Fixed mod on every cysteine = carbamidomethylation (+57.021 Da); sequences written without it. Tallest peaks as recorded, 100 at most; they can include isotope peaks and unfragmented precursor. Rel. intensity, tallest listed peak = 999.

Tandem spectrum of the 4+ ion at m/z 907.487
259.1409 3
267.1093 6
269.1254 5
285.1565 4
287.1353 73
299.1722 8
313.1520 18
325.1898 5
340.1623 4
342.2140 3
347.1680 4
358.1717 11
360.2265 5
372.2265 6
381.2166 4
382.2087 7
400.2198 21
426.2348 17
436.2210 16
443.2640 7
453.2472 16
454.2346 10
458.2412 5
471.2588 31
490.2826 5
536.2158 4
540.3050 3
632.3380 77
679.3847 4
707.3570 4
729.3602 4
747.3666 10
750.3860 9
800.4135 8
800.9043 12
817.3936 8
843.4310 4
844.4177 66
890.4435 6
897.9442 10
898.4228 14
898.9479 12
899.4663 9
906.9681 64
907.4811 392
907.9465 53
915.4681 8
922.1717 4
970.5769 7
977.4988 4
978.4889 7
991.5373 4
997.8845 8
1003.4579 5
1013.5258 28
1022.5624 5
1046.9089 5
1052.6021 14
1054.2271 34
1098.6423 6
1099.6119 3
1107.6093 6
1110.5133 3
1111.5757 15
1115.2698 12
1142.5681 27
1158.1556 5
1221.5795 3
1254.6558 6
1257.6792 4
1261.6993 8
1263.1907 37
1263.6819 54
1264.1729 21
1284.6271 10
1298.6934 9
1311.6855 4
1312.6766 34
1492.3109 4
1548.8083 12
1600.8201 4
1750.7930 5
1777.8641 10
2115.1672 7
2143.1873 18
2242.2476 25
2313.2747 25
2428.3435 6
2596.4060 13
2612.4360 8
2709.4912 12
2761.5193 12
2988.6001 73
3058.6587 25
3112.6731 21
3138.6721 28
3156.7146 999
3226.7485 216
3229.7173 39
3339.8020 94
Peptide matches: {"TGQLAPAPETGTGRPGGSVRPVVTGLGVVAPN(+0.98)GLGTER": "low"}
Neutral mass: 3625.919 Da
Marked peaks: y33 3156.7146 | y6 632.3380 | y31 2988.6001 | b3 287.1353 | y8 844.4177 | b5 471.2588 | y33-H2O 3138.6721 | b4 400.2198 | b5-H2O 453.2472 | y9-NH3 898.4228 | b28-NH3 2596.4060 | y7 747.3666 | b5-NH3 454.2346 | b28-NH3^2 1298.6934 | int(GQL) 299.1722 | a5 443.2640 | b4-H2O 382.2087 | y25-H2O 2428.3435 | a4 372.2265 | b3-H2O 269.1254 | y7-H2O 729.3602 | b27^2 1257.6792 | a3 259.1409

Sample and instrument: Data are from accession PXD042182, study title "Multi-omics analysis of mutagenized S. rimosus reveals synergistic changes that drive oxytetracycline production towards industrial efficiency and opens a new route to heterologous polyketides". The sample is from Streptomyces rimosus subsp. rimosus. Experimental condition: material: cells. Proteins were cut into peptides with trypsin. Spectra were acquired on Q Exactive HF. Multiply charged fragments may be listed at their singly charged m/z, since the data were charge-deconvoluted.